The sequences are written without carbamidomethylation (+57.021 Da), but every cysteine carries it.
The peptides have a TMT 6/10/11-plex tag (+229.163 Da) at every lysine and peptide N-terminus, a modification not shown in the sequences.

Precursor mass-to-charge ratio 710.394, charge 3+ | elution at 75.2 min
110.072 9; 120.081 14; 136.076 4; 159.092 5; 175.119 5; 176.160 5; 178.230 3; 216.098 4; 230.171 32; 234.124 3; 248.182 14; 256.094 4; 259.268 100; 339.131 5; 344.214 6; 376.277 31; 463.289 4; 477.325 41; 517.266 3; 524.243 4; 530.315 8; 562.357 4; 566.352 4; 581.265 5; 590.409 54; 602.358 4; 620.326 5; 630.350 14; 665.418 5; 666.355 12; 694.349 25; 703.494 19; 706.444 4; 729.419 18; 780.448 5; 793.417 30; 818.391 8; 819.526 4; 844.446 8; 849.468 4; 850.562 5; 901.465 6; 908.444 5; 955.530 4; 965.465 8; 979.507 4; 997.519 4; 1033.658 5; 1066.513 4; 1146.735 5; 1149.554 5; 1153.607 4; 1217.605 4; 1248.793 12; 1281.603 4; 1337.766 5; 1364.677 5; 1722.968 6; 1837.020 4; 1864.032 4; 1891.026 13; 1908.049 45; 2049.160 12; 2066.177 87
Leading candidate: NFEM(ox)DTLTLLSSKR (90%)
Calculated monoisotopic mass: 2128.1604 Da; Intensity explained: 12%; Bond coverage: 7 of 13; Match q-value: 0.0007; From protein: Aspartate-semialdehyde dehydrogenase (asd, Q04797); Protein positions: 28-41; Taxon: Bacillus subtilis
Matched peaks:
110.072 9 [?]; 120.081 14 [imm. F]; 136.076 4 [?]; 159.092 5 [?]; 175.119 5 [y1]; 176.160 5 [?]; 178.230 3 [?]; 216.098 4 [?]; 230.171 32 [intact tag]; 234.124 3 [?]; 248.182 14 [?]; 256.094 4 [?]; 259.268 100 [?]; 339.131 5 [?]; 344.214 6 [b1]; 376.277 31 [?]; 463.289 4 [a2]; 477.325 41 [?]; 517.266 3 [?]; 524.243 4 [?]; 530.315 8 [?]; 562.357 4 [?]; 566.352 4 [?]; 581.265 5 [?]; 590.409 54 [?]; 602.358 4 [?]; 620.326 5 [b3]; 630.350 14 [?]; 665.418 5 [?]; 666.355 12 [?]; 694.349 25 [?]; 703.494 19 [?]; 706.444 4 [y4]; 729.419 18 [?]; 780.448 5 [?]; 793.417 30 [?]; 818.391 8 [b5-CH4SO]; 819.526 4 [y5]; 844.446 8 [?]; 849.468 4 [?]; 850.562 5 [?]; 901.465 6 [?]; 908.444 5 [?]; 955.530 4 [?]; 965.465 8 [?]; 979.507 4 [?]; 997.519 4 [?]; 1033.658 5 [y7]; 1066.513 4 [?]; 1146.735 5 [y8]; 1149.554 5 [?]; 1153.607 4 [?]; 1217.605 4 [?]; 1248.793 12 [?]; 1281.603 4 [?]; 1337.766 5 [?]; 1364.677 5 [?]; 1722.968 6 [?]; 1837.020 4 [?]; 1864.032 4 [?]; 1891.026 13 [?]; 1908.049 45 [?]; 2049.160 12 [?]; 2066.177 87 [?]

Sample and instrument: Sampled organism(s): Bacillus subtilis PY79. Conditions of this sample: strain: PY79; material: mature spores; extract: high pH reversed-phase peptide fraction; fraction: 6. Digestion was done with trypsin. For these measurements the instrument was Orbitrap Fusion.